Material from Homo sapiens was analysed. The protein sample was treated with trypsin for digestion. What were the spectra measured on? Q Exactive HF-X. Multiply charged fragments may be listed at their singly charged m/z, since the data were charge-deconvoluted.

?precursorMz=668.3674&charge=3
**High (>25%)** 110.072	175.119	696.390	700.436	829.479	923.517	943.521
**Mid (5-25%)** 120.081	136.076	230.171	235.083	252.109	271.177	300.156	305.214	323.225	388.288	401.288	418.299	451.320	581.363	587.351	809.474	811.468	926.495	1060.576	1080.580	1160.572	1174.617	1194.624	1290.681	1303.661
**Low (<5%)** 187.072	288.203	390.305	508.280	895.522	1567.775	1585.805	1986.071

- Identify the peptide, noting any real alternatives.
  [+304.2071]-LYDLNHNEIGELIR
Est. probability: 99%

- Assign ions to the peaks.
  110.07 [imm(H)], 136.08 [imm(Y)], 175.12 [y1], 187.07 [int. GE], 252.11 [int. NH], 271.18 [y2-17], 288.20 [y2], 300.16 [int. EIG], 305.21 [whole tag], 390.31 [a1], 401.29 [y3], 418.30 [b1], 581.36 [b2], 587.35 [y5], 696.39 [b3], 700.44 [y6], 809.47 [b4], 811.47 [y7-18], 829.48 [y7], 895.52 [a5], 923.52 [b5], 926.50 [y8-17], 943.52 [y8], 1060.58 [b6], 1080.58 [y9], 1174.62 [b7], 1194.62 [y10], 1290.68 [y11-17], 1303.66 [b8], 1567.78 [y13-18], 1585.81 [y13]